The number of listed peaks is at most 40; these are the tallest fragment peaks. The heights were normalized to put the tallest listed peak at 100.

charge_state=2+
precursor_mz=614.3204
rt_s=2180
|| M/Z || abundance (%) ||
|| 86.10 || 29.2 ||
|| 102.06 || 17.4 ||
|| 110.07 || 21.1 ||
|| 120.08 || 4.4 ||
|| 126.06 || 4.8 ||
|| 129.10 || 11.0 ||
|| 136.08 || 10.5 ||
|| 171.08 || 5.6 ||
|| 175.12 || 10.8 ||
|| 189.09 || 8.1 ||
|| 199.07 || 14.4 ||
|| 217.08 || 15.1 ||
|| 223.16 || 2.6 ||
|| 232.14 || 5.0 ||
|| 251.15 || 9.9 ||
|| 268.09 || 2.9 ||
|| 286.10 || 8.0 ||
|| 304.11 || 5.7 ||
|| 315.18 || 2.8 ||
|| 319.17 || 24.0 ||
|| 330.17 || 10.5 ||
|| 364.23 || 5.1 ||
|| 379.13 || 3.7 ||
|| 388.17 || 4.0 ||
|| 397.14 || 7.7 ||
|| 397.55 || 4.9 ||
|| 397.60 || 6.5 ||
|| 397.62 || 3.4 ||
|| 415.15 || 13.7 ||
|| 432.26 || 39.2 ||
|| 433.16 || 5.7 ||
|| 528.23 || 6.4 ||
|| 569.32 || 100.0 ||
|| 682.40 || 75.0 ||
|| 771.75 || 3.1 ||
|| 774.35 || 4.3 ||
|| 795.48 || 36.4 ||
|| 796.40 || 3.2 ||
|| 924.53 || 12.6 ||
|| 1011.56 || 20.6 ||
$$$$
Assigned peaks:
imm. L/I 86.10
a1 102.06
imm. H 110.07
y1 175.12
a2 189.09
b2-18 199.07
b2 217.08
int(LH-28) 223.16
y2 232.14
int(LH) 251.15
b3-18 286.10
b3 304.11
y3 319.17
int(SEL) 330.17
int(LLH) 364.23
b4-18 415.15
y4 432.26
b4 433.16
b5-18 528.23
y5 569.32
y6 682.40
y7 795.48
y8 924.53
y9 1011.56
Putative IDs:
1. ESSELLHLSGR (prob. 99%)
Mods: none
Elemental formula: C51H86N16O19
Calculated mass: 1226.6255 Da
Mass error: +0.6 ppm
Backbone bonds with an ion: 9 of 10
Species: Schistosoma mansoni
Observed mass: 1226.626 Da

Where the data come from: The material is from Schistosoma mansoni. Digestion of the proteins employed trypsin.